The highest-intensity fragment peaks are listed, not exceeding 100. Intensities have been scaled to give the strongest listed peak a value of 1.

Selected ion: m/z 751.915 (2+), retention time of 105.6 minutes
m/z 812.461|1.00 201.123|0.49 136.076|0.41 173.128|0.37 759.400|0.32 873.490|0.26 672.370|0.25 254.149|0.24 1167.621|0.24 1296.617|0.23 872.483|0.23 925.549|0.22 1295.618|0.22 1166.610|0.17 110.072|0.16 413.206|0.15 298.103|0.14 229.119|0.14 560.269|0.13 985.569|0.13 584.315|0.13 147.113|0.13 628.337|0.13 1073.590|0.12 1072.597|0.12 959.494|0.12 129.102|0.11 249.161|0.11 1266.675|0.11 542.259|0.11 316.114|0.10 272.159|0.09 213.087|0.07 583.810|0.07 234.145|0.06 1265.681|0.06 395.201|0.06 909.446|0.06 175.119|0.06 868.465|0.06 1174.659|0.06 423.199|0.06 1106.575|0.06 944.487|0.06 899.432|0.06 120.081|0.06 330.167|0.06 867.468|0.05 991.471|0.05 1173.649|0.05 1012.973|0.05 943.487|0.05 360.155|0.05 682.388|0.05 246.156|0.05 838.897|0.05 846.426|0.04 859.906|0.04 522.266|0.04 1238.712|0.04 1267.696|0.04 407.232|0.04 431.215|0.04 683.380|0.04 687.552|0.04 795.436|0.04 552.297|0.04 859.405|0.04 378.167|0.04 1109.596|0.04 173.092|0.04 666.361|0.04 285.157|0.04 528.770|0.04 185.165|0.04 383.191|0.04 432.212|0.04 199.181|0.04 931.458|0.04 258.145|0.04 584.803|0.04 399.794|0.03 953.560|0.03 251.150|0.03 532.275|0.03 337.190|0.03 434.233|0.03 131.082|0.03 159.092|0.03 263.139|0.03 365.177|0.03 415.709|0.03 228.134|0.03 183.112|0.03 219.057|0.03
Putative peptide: SLETFLPNGINGIK (confident, 99%)
Modified residues: none; Formula: C68H111N17O21; Calculated monoisotopic mass: 1501.8140 Da; Cleavages seen: 7 of 13; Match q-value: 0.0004; Source protein: Metalloreductase STEAP2 (Steap2, Q8BWB6); Residues: 12-25; Species: Mus musculus; Residues the ladder does not order: S1-L2, P7-G9, I10-I13
Identified fragments: 120.081 is F immonium | 129.102 is y(1)-H2O | 147.113 is y(1) | 173.128 is a(2) | 183.112 is b(2)-H2O | 201.123 is b(2) | 285.157 is internal NGI | 330.167 is b(3) | 360.155 is internal ETF-H2O | 378.167 is internal ETF | 413.206 is b(4)-H2O | 431.215 is b(4) | 560.269 is b(5)-H2O | 795.436 is y(8)-NH3 | 812.461 is y(8) | 925.549 is y(9) | 959.494 is b(9) | 1173.649 is y(11) | 1174.659 is y(11) isotope
Probable second peptide in the scan: LVSRPQDALEGVILSPSLEAR (3+), giving 175.119 is y(1) | 246.156 is y(2) | 672.370 is y(6) | 759.400 is y(7) | 867.468 is b(8) | 872.483 is y(8) | 985.569 is y(9) | 1109.596 is b(10) | 1265.681 is b(12)

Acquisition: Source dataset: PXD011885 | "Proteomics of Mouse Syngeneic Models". The analysed material came from Mus musculus. Sample details: strain: CT26; tumor type: colorectal cancer; extract: membrane-enriched fraction. Enzyme: trypsin. Instrument: Q Exactive, HCD.